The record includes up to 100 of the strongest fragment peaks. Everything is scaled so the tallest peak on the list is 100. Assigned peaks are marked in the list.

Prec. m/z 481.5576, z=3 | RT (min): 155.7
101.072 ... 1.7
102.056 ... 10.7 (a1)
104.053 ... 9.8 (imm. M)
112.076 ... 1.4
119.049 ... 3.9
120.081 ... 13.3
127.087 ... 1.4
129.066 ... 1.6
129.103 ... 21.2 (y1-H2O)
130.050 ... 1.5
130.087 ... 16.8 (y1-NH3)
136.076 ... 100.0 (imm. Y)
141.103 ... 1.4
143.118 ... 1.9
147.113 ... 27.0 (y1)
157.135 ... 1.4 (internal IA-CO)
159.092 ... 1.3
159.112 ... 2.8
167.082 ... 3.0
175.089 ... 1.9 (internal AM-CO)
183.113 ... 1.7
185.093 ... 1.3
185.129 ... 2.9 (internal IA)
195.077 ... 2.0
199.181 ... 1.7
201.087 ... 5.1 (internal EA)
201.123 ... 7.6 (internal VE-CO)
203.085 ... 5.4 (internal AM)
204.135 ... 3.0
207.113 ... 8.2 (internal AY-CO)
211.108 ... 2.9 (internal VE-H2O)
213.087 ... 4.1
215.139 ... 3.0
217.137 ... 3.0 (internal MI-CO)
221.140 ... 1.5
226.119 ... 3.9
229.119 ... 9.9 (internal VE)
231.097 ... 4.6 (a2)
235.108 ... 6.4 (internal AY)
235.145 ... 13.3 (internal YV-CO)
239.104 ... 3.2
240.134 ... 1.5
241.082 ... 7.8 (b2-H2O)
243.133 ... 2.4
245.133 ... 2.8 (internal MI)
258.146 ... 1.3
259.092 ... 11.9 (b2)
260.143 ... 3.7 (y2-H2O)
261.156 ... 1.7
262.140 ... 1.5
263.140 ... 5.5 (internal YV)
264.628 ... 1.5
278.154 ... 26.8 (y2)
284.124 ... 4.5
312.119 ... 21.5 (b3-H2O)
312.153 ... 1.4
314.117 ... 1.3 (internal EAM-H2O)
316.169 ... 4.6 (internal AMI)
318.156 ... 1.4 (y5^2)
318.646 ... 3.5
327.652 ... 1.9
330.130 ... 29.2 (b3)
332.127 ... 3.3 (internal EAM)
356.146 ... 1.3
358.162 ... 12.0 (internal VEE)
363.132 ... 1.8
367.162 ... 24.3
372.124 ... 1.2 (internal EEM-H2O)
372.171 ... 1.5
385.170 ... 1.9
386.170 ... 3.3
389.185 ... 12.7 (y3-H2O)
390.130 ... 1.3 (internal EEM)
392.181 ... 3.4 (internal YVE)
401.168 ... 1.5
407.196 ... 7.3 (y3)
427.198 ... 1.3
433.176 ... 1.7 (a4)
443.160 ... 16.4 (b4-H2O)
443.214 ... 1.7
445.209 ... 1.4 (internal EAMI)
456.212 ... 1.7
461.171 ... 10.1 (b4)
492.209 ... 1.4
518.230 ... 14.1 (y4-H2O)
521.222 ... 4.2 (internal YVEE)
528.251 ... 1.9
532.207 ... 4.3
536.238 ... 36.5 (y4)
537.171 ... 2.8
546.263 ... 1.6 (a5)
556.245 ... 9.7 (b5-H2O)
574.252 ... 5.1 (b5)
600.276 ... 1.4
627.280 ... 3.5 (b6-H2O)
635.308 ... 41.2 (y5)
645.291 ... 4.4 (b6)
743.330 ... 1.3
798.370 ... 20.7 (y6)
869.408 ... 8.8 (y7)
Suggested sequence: EEAMIAYVEEMK
How sure: 0.99
Modified residues: none
Precursor error: +2.8 ppm
Precursor neutral mass: 1441.651 Da

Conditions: Species: Homo sapiens. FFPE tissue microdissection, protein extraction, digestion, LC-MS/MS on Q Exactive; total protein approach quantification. Sample details: material: colorectal tissue, microdissected cells (FFPE); clinical group: adenoma. For digestion, trypsin was used. The technique used to fragment the peptides was HCD.